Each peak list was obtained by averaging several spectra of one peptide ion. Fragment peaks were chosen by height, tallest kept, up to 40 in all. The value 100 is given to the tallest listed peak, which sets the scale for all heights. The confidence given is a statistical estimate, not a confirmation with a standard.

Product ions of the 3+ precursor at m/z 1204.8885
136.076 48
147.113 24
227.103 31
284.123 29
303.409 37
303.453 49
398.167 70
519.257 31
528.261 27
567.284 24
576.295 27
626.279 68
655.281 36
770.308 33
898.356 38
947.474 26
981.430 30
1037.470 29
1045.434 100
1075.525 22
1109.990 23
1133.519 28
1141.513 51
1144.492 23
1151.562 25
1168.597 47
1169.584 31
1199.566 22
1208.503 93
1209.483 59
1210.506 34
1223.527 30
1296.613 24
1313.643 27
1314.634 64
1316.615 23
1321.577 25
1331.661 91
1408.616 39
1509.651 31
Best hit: QQQKPEGSATLYPEGNIDFTSLYFQDEM[Oxidation]TMK
Confidence in the match: 60%
Alternative assignments: QQQKPEGSATLYPEGNIDFTSLYFQDEMTM[Oxidation]K, 30%
The fragments leave the site open.
Interpreted peaks (first sequence):
136.076 48 Y immonium
147.113 24 y1
227.103 31 internal PE
284.123 29 internal PEG
303.409 37 none
303.453 49 none
398.167 70 internal PEGN
519.257 31 b10-H2O²⁺
528.261 27 b10²⁺
567.284 24 none
576.295 27 b11-NH3²⁺
626.279 68 internal PEGNID
655.281 36 y5
770.308 33 y6
898.356 38 none
947.474 26 none
981.430 30 y8-CH4SO
1037.470 29 none
1045.434 100 y8
1075.525 22 none
1109.990 23 none
1133.519 28 none
1141.513 51 y19²⁺
1144.492 23 y9-CH4SO
1151.562 25 b11-NH3
1168.597 47 b11
1169.584 31 b11 iso1
1199.566 22 none
1208.503 93 y9
1209.483 59 none
1210.506 34 none
1223.527 30 none
1296.613 24 none
1313.643 27 b12-H2O
1314.634 64 b12-NH3
1316.615 23 none
1321.577 25 y10
1331.661 91 b12
1408.616 39 y11
1509.651 31 y12

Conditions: In terms of species, the sample is from Escherichia coli. The fragmentation method was HCD.